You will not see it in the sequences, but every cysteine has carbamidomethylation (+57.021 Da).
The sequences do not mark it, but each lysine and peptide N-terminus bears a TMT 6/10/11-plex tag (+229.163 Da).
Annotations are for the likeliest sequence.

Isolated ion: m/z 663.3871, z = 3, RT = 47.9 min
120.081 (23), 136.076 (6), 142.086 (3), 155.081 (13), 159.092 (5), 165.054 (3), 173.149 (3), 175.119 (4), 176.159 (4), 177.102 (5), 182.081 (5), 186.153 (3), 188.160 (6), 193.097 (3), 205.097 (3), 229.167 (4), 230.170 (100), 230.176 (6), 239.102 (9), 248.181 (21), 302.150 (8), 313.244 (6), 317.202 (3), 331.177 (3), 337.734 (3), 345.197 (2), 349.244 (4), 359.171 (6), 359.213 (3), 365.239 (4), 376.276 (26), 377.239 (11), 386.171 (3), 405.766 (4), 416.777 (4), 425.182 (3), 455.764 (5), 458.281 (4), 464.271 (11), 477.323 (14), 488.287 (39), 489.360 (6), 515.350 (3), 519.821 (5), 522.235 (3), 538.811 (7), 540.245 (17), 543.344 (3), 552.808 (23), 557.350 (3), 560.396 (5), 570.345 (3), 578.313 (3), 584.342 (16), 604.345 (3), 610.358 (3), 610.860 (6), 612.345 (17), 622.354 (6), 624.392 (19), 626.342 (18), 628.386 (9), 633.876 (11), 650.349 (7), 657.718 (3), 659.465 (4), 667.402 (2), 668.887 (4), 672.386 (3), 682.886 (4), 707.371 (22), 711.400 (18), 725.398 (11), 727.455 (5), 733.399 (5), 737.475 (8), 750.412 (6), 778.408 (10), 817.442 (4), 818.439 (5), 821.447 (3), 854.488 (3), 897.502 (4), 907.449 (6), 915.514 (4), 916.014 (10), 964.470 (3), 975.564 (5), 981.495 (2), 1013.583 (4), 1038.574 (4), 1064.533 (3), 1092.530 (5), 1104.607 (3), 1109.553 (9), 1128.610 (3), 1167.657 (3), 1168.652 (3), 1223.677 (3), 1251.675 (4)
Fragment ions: 376.28: y(1), 477.32: y(2), 624.39: y(3), 737.48: y(4), 1013.58: y(6), 1128.61: y(7), 317.20: b(1), 337.73: b(2)++, 975.56: b(4), 488.29: b(4)++, 1104.61: b(5), 552.81: b(5)++, 1251.68: b(6), 626.34: b(6)++, 682.89: b(7)++, 1223.68: a(6), 120.08: F immonium, 159.09: W immonium, 230.17: tag ion
Leading candidate: SKWDEFIFTK - secure
Modified residues: only the fixed ones
Mass error: +0.4 ppm
Explained intensity: 39%
Bond coverage: 9 of 9
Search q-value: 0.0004
Measured neutral mass: 1987.139 Da
Residues whose order the peaks leave open: none

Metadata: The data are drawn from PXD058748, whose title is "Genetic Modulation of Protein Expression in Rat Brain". Species of origin: Rattus norvegicus. Recorded for this sample: material: whole brain. Peptides were produced with trypsin as the protease. Precursors were fragmented using HCD; instrument: Orbitrap Fusion.